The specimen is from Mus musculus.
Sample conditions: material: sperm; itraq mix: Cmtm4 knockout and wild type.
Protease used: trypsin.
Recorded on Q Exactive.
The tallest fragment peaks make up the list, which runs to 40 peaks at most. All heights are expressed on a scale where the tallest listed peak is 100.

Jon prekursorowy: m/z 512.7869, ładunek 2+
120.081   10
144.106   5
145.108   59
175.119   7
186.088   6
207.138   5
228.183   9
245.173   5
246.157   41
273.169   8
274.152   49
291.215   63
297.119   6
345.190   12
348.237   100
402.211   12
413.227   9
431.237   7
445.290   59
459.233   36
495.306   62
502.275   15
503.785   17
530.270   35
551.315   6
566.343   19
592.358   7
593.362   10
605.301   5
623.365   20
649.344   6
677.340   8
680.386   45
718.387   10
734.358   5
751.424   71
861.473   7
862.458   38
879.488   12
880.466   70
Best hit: [iTRAQ4plex]-EAGGAFGK[iTRAQ4plex]
Match confidence: 99%
PTMs: an iTRAQ 4-plex tag on the N-terminus and an iTRAQ 4-plex tag on K8 | Formula: C40[13C]6H73N11[15N]2O13 | Bond coverage: 7 of 7 | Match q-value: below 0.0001 | Protein: ATPase inhibitor, mitochondrial (Atp5if1, O35143) | Residues the ladder does not order: none
Assignments: y1 = 291.215; y2 = 348.237; y3 = 495.306; y4 = 566.343; y5 = 623.365; y6 = 680.386; y7 = 751.424; b1 = 274.152; b2 = 345.190; b3 = 402.211; b4 = 459.233; b5 = 530.270; b6 = 677.340; b7 = 734.358; a1 = 246.157; a4 = 431.237; a5 = 502.275; a6 = 649.344; parent-18^2 = 503.785; int(AGG) = 186.088; imm F = 120.081; tag ion = 145.108